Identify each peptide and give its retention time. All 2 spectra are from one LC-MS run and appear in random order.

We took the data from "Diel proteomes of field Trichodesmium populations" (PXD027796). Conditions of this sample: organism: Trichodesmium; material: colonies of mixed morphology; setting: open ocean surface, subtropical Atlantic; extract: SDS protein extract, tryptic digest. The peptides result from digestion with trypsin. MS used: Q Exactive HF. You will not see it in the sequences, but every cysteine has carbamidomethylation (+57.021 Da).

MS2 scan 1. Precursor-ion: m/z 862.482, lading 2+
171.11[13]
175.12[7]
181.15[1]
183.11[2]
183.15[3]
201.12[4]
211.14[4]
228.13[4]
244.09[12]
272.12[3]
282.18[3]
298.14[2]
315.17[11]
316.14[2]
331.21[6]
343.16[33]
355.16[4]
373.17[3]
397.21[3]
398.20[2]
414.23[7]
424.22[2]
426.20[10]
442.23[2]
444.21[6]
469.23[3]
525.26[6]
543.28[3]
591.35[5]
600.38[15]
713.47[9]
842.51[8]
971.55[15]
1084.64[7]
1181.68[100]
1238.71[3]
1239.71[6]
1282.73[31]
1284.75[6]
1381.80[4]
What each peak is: 1181.68 is y11, 343.16 is b4, 1282.73 is y12, 971.55 is y9, 600.38 is y6, 171.11 is b2, 244.09 is AGD internal, 315.17 is a4, 713.47 is y7, 842.51 is y8, 1084.64 is y10, 175.12 is y1, 414.23 is a5, 525.26 is b6-H2O, 331.21 is y3, 591.35 is y11^2+, 201.12 is VT internal, 228.13 is b3, 211.14 is PI internal, 1381.80 is y13, 183.15 is PI-CO internal, 272.12 is GDV internal, 469.23 is PIEE internal, 373.17 is GDVT internal, 543.28 is b6, 442.23 is b5, 424.22 is b5-H2O, 183.11 is VT-H2O internal
Likeliest peptide: VAGDVTPIEEIGLVGVR
How sure: 99%
Other candidates: none
tR = 176.1 min

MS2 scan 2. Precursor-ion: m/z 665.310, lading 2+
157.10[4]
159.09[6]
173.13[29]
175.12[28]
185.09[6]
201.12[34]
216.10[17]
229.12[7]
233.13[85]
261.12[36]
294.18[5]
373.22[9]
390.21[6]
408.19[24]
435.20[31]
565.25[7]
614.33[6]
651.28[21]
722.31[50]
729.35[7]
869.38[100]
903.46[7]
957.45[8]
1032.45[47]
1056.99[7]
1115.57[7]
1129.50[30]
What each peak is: 869.38 is y7, 233.13 is PY-CO internal, 722.31 is y6, 1032.45 is y8, 261.12 is PY internal, 201.12 is b2, 435.20 is y3, 1129.50 is y9, 173.13 is a2, 175.12 is y1, 408.19 is PYF internal, 651.28 is y5, 565.25 is y9^2+, 185.09 is SP internal, 157.10 is SP-CO internal
Likeliest peptide: ISPYFATDMER
How sure: 99%
Other candidates: none
tR = 122.5 min